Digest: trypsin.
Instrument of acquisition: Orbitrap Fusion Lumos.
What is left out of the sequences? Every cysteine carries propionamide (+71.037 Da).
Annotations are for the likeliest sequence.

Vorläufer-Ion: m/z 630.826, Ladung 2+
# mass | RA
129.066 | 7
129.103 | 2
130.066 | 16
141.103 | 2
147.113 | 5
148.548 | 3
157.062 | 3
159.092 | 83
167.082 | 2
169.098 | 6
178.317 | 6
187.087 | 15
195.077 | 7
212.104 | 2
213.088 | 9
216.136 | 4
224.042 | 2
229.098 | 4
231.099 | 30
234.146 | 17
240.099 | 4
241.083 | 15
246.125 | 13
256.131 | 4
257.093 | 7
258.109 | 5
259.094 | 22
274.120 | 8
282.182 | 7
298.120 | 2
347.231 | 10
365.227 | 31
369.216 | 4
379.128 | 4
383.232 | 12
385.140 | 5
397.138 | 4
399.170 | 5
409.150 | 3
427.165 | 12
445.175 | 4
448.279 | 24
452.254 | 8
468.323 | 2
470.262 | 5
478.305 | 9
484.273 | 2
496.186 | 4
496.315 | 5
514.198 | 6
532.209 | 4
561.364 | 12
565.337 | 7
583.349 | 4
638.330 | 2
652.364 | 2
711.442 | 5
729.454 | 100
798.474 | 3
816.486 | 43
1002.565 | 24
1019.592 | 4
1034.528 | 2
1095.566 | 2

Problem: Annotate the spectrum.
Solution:
m/z 129.103: y1-18
m/z 141.103: int(PA-28)
m/z 147.113: y1
m/z 159.092: Imm-W
m/z 169.098: int(PA)
m/z 216.136: y2-18
m/z 231.099: a2
m/z 234.146: y2
m/z 241.083: b2-18
m/z 246.125: int(WS-28)
m/z 256.131: int(SPA)
m/z 259.094: b2
m/z 274.120: int(WS)
m/z 282.182: int(PAL)
m/z 347.231: y3
m/z 365.227: y7^2
m/z 369.216: int(SPAL)
m/z 383.232: int(PALT)
m/z 427.165: b3-18
m/z 445.175: b3
m/z 448.279: y4
m/z 496.315: int(PALTI)
m/z 514.198: b4-18
m/z 532.209: b4
m/z 561.364: y5
m/z 583.349: int(PALTIS)
m/z 711.442: y7-18
m/z 729.454: y7
m/z 798.474: y8-18
m/z 816.486: y8
m/z 1002.565: y9

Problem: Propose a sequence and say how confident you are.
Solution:
1) EQ[Deamidated]WSPALTISK, confident

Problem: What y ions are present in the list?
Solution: y1, y2, y3, y4, y5, y7, y8 and y9.

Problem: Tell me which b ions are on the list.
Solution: b2, b3 and b4.